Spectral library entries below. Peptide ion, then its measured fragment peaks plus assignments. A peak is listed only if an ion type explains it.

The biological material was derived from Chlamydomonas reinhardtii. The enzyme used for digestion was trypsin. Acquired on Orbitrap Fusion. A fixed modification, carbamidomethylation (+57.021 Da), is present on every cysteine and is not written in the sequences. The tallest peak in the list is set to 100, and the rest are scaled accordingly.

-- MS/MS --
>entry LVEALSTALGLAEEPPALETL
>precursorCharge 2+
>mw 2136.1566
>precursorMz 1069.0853
m/z (Th)	intensity	assignment
169.098	2	internal PA
185.164	2	a2
195.113	1	internal PP
201.087	2	internal EA
213.160	4	b2
215.138	1	y2-H2O
233.149	9	y2
243.134	4	internal LE
266.149	11	internal PPA
282.181	4	internal PAL
300.156	2	internal VEA
314.171	2	internal EAL
344.183	4	y3-H2O
379.233	14	internal PPAL
411.223	5	internal PALE
413.239	7	b4
508.277	24	internal PPALE
526.323	5	b5
609.321	9	internal PPALET
643.364	6	y6
722.413	10	y7-H2O
740.418	100	y7
767.431	7	b8-H2O
785.441	6	b8
869.462	2	y8
898.522	2	b9
937.533	2	b10-H2O
955.536	7	b10
Probability correct: 99%